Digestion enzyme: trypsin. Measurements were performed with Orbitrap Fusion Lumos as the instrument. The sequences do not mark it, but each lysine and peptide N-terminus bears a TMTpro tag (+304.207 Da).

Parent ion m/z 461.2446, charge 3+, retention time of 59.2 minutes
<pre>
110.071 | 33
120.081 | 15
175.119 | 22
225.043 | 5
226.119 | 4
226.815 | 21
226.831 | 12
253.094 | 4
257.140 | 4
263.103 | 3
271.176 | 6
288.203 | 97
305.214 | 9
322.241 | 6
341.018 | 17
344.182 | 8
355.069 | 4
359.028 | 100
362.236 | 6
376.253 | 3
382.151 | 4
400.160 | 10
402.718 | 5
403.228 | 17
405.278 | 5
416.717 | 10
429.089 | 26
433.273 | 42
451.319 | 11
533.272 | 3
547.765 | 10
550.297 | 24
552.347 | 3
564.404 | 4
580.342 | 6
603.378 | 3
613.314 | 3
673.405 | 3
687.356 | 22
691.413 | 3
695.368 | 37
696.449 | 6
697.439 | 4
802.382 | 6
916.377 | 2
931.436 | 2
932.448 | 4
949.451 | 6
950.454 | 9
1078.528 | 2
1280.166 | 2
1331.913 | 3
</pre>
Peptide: QFDHFDLR
Match confidence: high, 99%
Modifications: only the fixed ones
Molecular formula: C57[13C]7H93N15[15N]2O17
Calculated mass: 1380.7111 Da
Neutral mass: 1380.712 Da
Stretches of unproven order: none
Matched peaks: y(2) = 288.203, b(1) = 433.273, b(3) = 695.368, H immonium = 110.071, y(4) = 550.297, y(1) = 175.119, y(5) = 687.356, y(3) = 403.228, F immonium = 120.081, int(FDH) = 400.160, b(4)++ = 416.717, b(6)++ = 547.765, whole tag = 305.214, y(5)++ = 344.182, b(2) = 580.342, y(7) = 949.451, y(6) = 802.382, y(2)-NH3 = 271.176, a(1) = 405.278, int(DH) = 253.094, y(4)-NH3 = 533.272, int(FD) = 263.103, a(2) = 552.347, y(7)-H2O = 931.436